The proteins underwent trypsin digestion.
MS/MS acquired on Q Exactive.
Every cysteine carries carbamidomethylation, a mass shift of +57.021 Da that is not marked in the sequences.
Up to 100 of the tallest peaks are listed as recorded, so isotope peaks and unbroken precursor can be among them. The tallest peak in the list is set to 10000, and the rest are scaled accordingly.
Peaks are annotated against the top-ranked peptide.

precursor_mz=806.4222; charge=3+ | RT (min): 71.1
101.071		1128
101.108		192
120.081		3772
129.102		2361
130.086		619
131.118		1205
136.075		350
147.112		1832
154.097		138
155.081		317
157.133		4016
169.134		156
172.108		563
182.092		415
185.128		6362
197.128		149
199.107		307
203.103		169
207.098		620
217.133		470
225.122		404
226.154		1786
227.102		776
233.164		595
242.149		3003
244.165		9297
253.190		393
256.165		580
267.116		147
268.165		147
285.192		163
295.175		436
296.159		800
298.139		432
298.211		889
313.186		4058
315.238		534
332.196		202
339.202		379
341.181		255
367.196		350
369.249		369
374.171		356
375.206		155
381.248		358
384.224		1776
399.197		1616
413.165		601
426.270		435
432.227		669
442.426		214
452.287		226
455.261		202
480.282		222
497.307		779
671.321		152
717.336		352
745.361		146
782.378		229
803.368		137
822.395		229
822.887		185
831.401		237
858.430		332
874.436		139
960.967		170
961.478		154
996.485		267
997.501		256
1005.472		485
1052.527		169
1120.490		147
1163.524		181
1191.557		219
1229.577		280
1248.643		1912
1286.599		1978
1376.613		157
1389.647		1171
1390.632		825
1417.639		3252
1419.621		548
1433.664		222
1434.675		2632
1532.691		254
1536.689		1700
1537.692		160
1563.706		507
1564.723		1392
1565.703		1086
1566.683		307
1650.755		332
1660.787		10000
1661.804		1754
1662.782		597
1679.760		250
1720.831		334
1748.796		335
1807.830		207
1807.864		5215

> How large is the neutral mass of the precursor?
2416.245 Da, from (m/z − 1.00728) × 3.

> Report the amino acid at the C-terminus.
Lysine, symbol K.

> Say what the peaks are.
- y(1), 147.112
- y(2), 244.165
- y(3), 375.206
- y(4), 432.227
- y(8), 858.430
- y(11), 1248.643
- y(14)++, 782.378
- y(15), 1660.787
- y(16), 1807.864
- y(17)++, 960.967
- y(18)++, 996.485
- b(2), 185.128
- b(3), 298.211
- b(4), 426.270
- b(5), 497.307
- y(1)-H2O, 129.102
- y(1)-NH3, 130.086
- y(2)-H2O, 226.154
- y(9)-NH3, 997.501
- y(15)-NH3++, 822.395
- b(5)-NH3, 480.282
- a(2), 157.133
- internal PV-CO, 169.134
- internal PV, 197.128
- internal PE-CO, 199.107
- internal PE, 227.102
- internal LQ, 242.149
- internal PEA, 298.139
- internal ALQ, 313.186
- internal AIF, 332.196
- internal FPE, 374.171
- internal ALQA, 384.224
- internal PEAD, 413.165
- Q immonium, 101.071
- K immonium, 101.108
- F immonium, 120.081
- y(15) 13C, 1661.804

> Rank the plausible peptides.
LALQAIFPEADSFRPVTEGMPK
Certainty: 0.99

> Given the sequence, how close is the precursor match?
The theoretical value, m/z 806.4226, yields a relative error of -0.5 ppm.

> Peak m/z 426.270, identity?
Peak at m/z 426.270, assigned b(4): the first 4 residues (LALQ), charge 1+.